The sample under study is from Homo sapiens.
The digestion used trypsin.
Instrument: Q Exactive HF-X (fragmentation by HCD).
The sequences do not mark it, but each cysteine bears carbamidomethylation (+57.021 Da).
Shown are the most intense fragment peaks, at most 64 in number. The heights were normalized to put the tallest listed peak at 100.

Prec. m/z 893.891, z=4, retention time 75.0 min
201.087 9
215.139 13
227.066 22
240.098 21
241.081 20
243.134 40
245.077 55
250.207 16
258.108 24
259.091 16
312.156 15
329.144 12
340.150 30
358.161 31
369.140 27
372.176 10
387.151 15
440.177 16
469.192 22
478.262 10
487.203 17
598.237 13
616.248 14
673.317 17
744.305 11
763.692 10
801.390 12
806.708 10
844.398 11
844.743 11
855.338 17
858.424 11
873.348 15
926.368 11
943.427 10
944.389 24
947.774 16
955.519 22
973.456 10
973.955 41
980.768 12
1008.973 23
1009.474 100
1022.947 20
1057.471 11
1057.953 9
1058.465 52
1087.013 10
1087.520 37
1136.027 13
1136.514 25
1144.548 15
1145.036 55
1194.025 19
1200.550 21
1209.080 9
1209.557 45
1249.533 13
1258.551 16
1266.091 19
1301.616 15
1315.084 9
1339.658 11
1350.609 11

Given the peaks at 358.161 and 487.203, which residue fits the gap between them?
Gap 129.042: glutamate (E), residue mass 129.043.

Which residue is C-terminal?
That is lysine (K).

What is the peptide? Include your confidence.
EDLEEQEALEDGVACADEK(+4)AES(ph)DGEEK(+4)EEVK(+4) - 99%

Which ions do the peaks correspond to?
1009.474: y18-H3PO4++; 245.077: b2+; 1145.036: y21-H3PO4++; 1058.465: y18++; 1209.557: y22-H3PO4++; 973.955: y17-H3PO4++; 243.134: int(LE); 1087.520: y20-H3PO4++; 358.161: b3+; 340.150: b3-H2O+; 369.140: int(EEQ-H2O); 1136.514: y20++; 258.108: int(EQ); 944.389: b8+; 469.192: b4-H2O+; 227.066: b2-H2O+; 955.519: y8+; 240.098: int(EQ-H2O); 1022.947: y17++; 241.081: int(EE-H2O); 1266.091: y23-H3PO4++; 1194.025: y21++; 855.338: b7-H2O+; 487.203: b4+; 250.207: y2+; 259.091: int(EE); 1258.551: y22++; 1301.616: y24-H3PO4++; 387.151: int(EEQ); 873.348: b7+; 616.248: b5+; 1249.533: y22-H2O++; 215.139: int(LE-CO); 598.237: b5-H2O+; 329.144: int(QEA); 744.305: b6+; 926.368: b8-H2O+; 1339.658: y12-H3PO4+; 1350.609: y24++; 1057.471: b9+; 858.424: y15-H3PO4++; 372.176: int(LEE); 478.262: y8++; 201.087: int(EA); 1315.084: y23++

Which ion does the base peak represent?
m/z 1009.474 corresponds to y18-H3PO4++, i.e. the last 18 residues (ACADEKAESDGEEKEEVK), charge 2+ after loss of phosphoric acid.

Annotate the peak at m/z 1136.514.
m/z 1136.514: y20++, the last 20 residues (GVACADEKAESDGEEKEEVK), charge 2+.